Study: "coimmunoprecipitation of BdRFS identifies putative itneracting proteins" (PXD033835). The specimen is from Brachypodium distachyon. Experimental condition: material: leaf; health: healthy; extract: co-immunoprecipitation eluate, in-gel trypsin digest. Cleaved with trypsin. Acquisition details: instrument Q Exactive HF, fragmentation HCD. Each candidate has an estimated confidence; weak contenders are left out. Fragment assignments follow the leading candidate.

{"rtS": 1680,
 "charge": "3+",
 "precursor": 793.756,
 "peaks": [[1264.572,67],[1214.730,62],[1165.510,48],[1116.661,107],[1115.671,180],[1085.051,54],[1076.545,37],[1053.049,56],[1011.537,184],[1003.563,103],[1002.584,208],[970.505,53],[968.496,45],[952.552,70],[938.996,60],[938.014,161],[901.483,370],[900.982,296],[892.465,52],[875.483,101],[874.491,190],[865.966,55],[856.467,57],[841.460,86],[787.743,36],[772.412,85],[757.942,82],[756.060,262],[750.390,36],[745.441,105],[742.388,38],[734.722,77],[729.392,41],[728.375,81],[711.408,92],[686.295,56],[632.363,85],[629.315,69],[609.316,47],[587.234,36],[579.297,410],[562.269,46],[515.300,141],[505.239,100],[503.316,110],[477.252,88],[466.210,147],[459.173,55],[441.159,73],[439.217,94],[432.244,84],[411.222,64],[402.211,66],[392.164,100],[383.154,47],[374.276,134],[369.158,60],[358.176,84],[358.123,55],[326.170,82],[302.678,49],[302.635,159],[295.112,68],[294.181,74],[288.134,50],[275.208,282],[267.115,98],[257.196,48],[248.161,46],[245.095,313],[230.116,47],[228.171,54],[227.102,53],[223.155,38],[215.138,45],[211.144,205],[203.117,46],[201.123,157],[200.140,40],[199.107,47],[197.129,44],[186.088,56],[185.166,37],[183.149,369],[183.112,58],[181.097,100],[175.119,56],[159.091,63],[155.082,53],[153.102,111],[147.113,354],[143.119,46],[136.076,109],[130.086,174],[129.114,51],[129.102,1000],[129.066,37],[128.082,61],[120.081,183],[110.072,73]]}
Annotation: [(147.113, "y1 +K"), (275.208, "y2 +K"), (374.276, "y3 +V"), (503.316, "y4 +E"), (632.363, "y5 +E"), (745.441, "y6 +L"), (874.491, "y7 +E"), (1002.584, "y8 +K"), (1115.671, "y9 +L"), (1214.730, "y10 +V"), (757.942, "y13^2 +ATQ"), (1085.051, "y19^2"), (211.144, "b2 +LP"), (1165.510, "b11"), (1264.572, "b12 +V"), (129.102, "y1-18"), (130.086, "y1-17"), (257.196, "y2-18"), (856.467, "y7-18"), (1076.545, "y19-17^2"), (183.149, "a2"), (787.743, "precursor-18^3"), (120.081, "F immonium")]
Proposed peptide: LPMFGCTDATQVLKELEEVKK (90%)
Modifications: none | Elemental formula: C105H175N25O33S2 | Explained intensity: 37% | Measured neutral mass: 2378.246 Da | Order not shown by the fragments: L1-P2, M3-D8, A9-Q11